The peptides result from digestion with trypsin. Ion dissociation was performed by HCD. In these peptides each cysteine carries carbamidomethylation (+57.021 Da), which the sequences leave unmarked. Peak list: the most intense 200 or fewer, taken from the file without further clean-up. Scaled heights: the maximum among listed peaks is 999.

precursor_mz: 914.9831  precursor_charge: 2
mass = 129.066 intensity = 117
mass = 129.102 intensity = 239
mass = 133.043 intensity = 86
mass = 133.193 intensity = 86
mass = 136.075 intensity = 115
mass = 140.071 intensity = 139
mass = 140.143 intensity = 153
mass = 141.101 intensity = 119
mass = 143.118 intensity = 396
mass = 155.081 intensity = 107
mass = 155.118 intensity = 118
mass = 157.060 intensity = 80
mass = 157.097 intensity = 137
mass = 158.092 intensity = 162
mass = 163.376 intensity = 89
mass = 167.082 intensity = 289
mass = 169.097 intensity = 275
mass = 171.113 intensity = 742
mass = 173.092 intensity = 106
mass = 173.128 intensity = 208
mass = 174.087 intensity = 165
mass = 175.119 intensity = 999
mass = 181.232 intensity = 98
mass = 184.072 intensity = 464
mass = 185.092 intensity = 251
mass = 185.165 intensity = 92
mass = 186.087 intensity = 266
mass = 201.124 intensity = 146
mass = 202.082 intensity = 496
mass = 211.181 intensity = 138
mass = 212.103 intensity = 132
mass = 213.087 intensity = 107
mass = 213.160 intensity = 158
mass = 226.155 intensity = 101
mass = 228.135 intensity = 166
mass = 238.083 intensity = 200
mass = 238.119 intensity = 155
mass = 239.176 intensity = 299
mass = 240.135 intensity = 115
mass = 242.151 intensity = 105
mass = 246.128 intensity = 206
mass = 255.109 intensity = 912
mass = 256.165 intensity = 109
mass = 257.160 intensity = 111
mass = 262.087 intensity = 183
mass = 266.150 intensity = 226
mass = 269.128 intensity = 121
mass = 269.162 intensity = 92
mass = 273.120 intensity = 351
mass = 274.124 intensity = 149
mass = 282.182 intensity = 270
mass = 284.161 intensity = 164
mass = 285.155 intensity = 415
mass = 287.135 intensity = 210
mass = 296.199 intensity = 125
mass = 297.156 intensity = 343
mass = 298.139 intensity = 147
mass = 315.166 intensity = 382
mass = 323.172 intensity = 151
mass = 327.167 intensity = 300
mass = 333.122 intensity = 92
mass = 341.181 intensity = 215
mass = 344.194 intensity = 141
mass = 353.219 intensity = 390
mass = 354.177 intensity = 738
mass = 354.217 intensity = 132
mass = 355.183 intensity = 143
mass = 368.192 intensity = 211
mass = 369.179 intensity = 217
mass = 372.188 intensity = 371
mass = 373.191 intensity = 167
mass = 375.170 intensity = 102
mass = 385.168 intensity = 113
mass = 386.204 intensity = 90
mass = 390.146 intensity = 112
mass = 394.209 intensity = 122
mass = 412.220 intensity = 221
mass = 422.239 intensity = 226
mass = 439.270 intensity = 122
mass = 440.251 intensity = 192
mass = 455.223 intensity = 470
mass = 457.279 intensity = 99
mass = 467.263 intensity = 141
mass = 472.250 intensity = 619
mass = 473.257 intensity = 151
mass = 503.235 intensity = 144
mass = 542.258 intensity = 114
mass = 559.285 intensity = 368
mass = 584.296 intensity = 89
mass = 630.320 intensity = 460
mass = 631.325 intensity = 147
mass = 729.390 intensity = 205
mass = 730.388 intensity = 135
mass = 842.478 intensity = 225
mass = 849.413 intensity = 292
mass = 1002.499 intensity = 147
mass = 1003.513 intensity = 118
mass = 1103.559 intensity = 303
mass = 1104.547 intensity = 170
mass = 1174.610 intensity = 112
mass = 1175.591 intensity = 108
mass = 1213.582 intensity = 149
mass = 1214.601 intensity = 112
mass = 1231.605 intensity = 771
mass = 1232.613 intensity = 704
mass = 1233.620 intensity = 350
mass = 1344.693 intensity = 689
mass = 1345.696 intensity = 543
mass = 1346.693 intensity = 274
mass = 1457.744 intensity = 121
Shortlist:
1) VANSIIGATCLVASPAER (0.99)
Calculated mass: 1827.9513 Da; Error: +0.2 ppm; Intensity explained: 57%; Backbone bonds with an ion: 13 of 17; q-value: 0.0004; Observed mass: 1827.952 Da
Interpreted peaks:
  175.12 y1
  472.25 y4
  559.29 y5
  630.32 y6
  729.39 y7
  842.48 y8
  1002.50 y9
  1103.56 y10
  1231.61 y12
  1344.69 y13
  171.11 b2
  285.16 b3
  372.19 b4
  158.09 y1-NH3
  287.14 y2-NH3
  455.22 y4-NH3
  542.26 y5-NH3
  1213.58 y12-H2O
  1214.60 y12-NH3
  354.18 b4-H2O
  467.26 b5-H2O
  143.12 a2
  257.16 a3
  344.19 a4
  242.15 int IGA
  255.11 int ANS-H2O
  273.12 int ANS
  297.16 int NSI-H2O
  298.14 int PAE
  315.17 int NSI
  327.17 int ASPA
  333.12 int ATC
  373.19 int CLV
  375.17 int TCL
  386.20 int ANSI
  390.15 int GATC
  133.04 imm. C(cam)
  274.12 int ANS+i
  355.18 b4-H2O+i
  473.26 y4+i
  631.33 y6+i
  730.39 y7+i
  1232.61 y12+i
  1233.62 y12+2i
  1345.70 y13+i
  1346.69 y13+2i